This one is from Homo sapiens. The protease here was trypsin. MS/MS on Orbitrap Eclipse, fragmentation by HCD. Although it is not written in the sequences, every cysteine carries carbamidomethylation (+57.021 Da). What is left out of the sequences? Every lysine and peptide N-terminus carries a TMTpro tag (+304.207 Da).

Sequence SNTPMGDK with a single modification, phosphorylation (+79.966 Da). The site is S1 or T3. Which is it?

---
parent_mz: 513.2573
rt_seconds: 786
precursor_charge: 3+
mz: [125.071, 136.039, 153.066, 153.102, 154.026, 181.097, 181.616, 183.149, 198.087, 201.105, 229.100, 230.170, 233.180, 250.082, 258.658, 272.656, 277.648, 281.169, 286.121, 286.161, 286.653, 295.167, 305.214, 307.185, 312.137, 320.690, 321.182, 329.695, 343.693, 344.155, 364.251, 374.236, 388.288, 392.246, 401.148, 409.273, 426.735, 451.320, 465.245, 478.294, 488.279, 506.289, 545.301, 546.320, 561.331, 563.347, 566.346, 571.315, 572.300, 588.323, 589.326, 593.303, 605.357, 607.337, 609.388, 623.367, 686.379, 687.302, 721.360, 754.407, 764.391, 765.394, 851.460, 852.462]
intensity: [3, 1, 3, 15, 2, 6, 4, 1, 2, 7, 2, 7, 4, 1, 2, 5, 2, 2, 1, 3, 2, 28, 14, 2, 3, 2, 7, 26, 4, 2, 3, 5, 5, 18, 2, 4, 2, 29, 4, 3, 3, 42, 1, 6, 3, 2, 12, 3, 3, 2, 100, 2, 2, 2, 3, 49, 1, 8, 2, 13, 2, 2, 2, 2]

b1 at 392.246 and b2 at 506.289: consistent with T3, not with S1. The peptide is SNT[Phospho]PMGDK, with the modification on T3.

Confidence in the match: confident, 99%
Assigned peaks:
451.320: y1
566.346: y2
623.367: y3
754.407: y4
851.460: y5
392.246: b1
506.289: b2
687.302: b3
605.357: y3-H2O
488.279: b2-H2O
589.326: b3-H3PO4
686.379: b4-H3PO4
364.251: a1
478.294: a2
201.105: int PM-CO
229.100: int PM
286.121: int PMG
401.148: int PMGD
305.214: intact tag